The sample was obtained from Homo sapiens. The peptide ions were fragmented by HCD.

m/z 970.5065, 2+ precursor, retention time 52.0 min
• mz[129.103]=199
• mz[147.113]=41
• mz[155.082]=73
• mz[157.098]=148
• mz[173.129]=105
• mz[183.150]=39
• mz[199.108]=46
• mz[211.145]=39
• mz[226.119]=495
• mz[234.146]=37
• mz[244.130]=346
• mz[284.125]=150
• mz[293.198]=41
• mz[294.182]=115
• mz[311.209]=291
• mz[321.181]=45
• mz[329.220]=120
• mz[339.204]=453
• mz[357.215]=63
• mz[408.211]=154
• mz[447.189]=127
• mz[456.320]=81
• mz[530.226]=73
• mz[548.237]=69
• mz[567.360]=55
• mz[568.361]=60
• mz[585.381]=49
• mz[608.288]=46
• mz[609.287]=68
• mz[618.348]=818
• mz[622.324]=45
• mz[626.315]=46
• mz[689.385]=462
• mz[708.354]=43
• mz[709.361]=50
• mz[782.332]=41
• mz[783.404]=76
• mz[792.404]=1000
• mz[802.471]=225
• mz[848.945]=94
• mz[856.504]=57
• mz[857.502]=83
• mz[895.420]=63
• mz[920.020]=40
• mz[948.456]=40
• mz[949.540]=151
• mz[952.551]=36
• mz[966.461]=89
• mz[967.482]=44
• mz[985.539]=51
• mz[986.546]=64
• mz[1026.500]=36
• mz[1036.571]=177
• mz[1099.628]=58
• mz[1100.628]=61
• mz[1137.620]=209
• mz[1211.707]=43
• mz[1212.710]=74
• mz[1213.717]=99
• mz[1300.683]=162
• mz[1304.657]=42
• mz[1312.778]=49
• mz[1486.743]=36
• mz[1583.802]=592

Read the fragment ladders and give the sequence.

Precursor: m/z 970.5065; charge: 2+; neutral mass: 1938.998 Da.

y ions read from the C-terminal end; the starting point is water plus a proton (19.018):
y1 147.113: +128.095 = K
y2 234.146: +87.033 = S
y3 321.181: +87.035 = S
y4 408.211: +87.030 = S
y6 618.348: +210.137 = possibly L/I + P (order not shown)
y7 689.385: +71.037 = A
y8 802.471: +113.086 = L/I
y9 949.540: +147.069 = F
y10 1036.571: +87.031 = S
y11 1137.620: +101.049 = T
y12 1300.683: +163.063 = Y
y(n) 1486.743: +186.060 = possibly W, or A + D, or E + G (order not shown)
y(n) 1583.802: +97.059 = P
Remainder from the last y ion to MH+: 356.20 = an unresolved gap

b-ion series, N-terminus onward, starting at 1.007 (a proton):
b(n) 157.098: +156.091 = possibly R, or G + V (order not shown)
b(n) 244.130: +87.032 = S
b(n) 357.215: +113.085 = L/I

Partial sequence: [156.091]SLP[186.060]YTSFLA[210.137]SSSK. Any L could be I.

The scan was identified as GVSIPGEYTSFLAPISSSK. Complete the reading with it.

156.091: GV, 156.090 by calculation
186.060: GE, 186.064 by calculation
210.137: PI, 210.137 by calculation
Total: 1938.994 Da calculated, 1938.998 Da from the precursor.

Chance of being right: 99%
Interpreted peaks:
mz,ion
147.113,y1
234.146,y2
321.181,y3
408.211,y4
618.348,y6
689.385,y7
802.471,y8
949.540,y9
1036.571,y10
1137.620,y11
1300.683,y12
1486.743,y14
1583.802,y15
792.404,y15++
848.945,y16++
157.098,b2
244.130,b3
357.215,b4
783.404,y15-H2O++
226.119,b3-H2O
339.204,b4-H2O
622.324,b7-H2O
1304.657,b13-H2O
129.103,a2
329.220,a4
155.082,int(PG)
183.150,int(IP-CO)
211.145,int(IP)
284.125,int(PGE)
447.189,int(PGEY)
548.237,int(PGEYT)